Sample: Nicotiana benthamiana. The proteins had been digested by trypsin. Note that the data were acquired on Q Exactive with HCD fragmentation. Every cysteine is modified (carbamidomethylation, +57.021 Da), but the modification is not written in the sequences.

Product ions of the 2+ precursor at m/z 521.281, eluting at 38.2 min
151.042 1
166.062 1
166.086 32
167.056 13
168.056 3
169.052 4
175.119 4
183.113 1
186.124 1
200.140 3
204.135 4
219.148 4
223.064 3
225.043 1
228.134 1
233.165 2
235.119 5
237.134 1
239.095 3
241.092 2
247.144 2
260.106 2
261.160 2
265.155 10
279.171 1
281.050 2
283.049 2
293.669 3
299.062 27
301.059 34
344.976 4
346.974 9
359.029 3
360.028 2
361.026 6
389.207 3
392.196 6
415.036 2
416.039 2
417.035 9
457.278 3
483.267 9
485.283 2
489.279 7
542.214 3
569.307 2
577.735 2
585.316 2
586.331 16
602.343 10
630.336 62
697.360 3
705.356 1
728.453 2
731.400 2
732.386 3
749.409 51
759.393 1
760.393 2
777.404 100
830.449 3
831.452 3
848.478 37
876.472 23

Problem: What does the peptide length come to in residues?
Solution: Residue count: 9.

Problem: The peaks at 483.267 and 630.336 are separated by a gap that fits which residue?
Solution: gap=147.069; residue=phenylalanine (F); residue mass=147.068

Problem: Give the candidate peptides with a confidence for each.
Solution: RPASAFFVF
Confidence: very likely

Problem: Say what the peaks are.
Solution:
166.086 y1+
265.155 y2+
483.267 b5+
630.336 b6+
777.404 b7+
389.207 b7++
876.472 b8+
247.144 y2-H2O+
237.134 b2-NH3+
759.393 b7-H2O+
602.343 a6+
749.409 a7+
848.478 a8+

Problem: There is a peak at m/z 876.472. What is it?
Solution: Ion b8+ is the peak at m/z 876.472: the first 8 residues (RPASAFFV), charge 1+.